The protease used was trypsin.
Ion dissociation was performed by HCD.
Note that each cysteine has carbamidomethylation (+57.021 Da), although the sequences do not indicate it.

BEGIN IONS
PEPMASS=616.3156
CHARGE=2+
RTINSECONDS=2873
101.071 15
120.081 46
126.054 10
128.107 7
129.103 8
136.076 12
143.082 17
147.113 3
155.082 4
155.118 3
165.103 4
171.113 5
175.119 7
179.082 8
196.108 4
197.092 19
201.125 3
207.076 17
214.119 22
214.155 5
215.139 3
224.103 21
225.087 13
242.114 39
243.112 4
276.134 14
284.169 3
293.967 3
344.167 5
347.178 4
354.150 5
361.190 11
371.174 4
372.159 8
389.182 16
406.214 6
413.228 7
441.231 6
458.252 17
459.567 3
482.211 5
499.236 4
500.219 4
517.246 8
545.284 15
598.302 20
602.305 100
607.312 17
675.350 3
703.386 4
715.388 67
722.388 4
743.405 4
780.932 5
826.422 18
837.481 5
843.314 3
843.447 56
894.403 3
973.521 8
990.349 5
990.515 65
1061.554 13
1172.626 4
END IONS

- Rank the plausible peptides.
    [+42.0106]-QAFQIGSPWR (confidence 99%)

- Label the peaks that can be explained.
  y1 (175.119); y3 (458.252); y4 (545.284); y5 (602.305); y6 (715.388); y7 (843.447); y8 (990.515); y9 (1061.554); b2 (242.114); b3 (389.182); b4 (517.246); y7-NH3 (826.422); b2-H2O (224.103); b2-NH3 (225.087); b3-H2O (371.174); b3-NH3 (372.159); b4-NH3 (500.219); a1 (143.082); a2 (214.119); a3 (361.190); prec-H2O^2+ (607.312); IG internal (171.113); FQ internal (276.134); imm. Q (101.071); imm. F (120.081)